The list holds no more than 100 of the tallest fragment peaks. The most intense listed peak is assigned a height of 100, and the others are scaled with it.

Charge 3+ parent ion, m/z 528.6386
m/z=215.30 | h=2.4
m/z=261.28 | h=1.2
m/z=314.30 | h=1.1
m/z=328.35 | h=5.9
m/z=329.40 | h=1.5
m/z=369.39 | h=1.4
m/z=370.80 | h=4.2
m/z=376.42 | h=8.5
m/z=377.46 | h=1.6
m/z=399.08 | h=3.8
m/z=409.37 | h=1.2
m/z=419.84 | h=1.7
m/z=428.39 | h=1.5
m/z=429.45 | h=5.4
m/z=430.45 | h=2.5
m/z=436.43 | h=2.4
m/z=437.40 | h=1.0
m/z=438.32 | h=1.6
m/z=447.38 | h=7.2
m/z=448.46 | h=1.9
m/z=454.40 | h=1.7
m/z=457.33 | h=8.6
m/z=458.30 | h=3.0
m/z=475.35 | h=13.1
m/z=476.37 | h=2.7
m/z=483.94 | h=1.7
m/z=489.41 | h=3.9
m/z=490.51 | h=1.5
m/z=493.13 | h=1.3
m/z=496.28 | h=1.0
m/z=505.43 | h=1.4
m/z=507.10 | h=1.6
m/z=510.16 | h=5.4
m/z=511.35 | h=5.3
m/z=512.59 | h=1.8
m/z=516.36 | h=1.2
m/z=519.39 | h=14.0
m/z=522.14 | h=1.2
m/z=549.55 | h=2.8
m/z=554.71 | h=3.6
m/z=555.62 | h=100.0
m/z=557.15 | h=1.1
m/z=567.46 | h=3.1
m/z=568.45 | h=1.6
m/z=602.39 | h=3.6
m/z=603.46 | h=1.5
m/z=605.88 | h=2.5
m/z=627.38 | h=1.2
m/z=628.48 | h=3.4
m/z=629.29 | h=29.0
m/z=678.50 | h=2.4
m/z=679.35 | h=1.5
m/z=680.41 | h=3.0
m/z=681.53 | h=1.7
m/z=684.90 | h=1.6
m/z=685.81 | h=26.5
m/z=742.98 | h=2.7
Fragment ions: y1 +K[TMT6plex] at 376.42, y8^2+ at 555.62, y9^2+ +F at 629.29, y10^2+ +L at 685.81, y11^2+ +D at 742.98, b2 +VD at 215.30, b4 +LF at 475.35, b4-18 at 457.33, y1 iso1 at 377.46, b4-18 iso1 at 458.30, b4 iso1 at 476.37
Best hit: VDLFPTDIGLHK[TMT6plex], probability 0.98
Monoisotopic mass: 1582.8922 Da | Bond coverage: 5 of 11 | Protein match: Protein-glutamine gamma-glutamyltransferase 2 (Tgm2, P21981) | Taxon: Mus musculus | Precursor neutral mass: 1582.894 Da | Order taken from the database: P5-H11

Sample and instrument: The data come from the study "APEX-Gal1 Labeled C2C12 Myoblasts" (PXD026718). The sample originates from Mus musculus. The sample: strain: C2C12; material: myoblast cells; treatment: APEX-galectin-1 proximity labeling; extract: streptavidin enrichment of biotinylated proteins. Protein cleavage by trypsin. Tandem mass spectra were obtained on Orbitrap Fusion by means of CID fragmentation. Fragment masses are of low resolution, good to about 0.5 m/z.